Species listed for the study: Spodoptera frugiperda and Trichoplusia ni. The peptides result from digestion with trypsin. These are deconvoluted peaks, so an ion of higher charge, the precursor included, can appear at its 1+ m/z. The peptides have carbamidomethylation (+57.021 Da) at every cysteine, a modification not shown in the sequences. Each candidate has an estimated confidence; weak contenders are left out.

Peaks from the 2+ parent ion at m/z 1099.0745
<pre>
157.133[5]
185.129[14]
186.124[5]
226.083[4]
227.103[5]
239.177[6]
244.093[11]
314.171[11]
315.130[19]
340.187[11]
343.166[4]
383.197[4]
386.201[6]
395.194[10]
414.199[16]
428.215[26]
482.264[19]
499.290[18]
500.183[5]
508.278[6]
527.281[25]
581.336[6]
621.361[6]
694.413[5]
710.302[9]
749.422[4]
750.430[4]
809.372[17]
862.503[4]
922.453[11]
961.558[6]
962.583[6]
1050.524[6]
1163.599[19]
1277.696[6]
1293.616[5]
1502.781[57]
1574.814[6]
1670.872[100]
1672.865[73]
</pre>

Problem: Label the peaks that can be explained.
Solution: y15 (1670.87) | y13 (1502.78) | b4 (428.22) | b5 (527.28) | y10 (1163.60) | int AEN (315.13) | a5 (499.29) | y7 (809.37) | int AENV (414.20) | b2 (185.13) | int EN (244.09) | int PEI (340.19) | b3 (314.17) | y8 (922.45) | int PAPE (395.19) | y6 (710.30) | y9 (1050.52) | int PAPEII (621.36) | int PAPEI (508.28) | int PE (227.10) | int PEIIQI (694.41) | a2 (157.13) | int EN-H2O (226.08)

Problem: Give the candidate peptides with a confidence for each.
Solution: LAENVPAPEIIQIVSEDTMK
Assignment confidence: 0.99
Other possibilities: -

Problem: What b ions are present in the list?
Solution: b2, b3, b4 and b5.

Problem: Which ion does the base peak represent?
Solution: The peak at m/z 1670.872 is y15: the last 15 residues (PAPEIIQIVSEDTMK), charge 1+.

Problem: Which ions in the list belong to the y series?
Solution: y6, y7, y8, y9, y10, y13 and y15.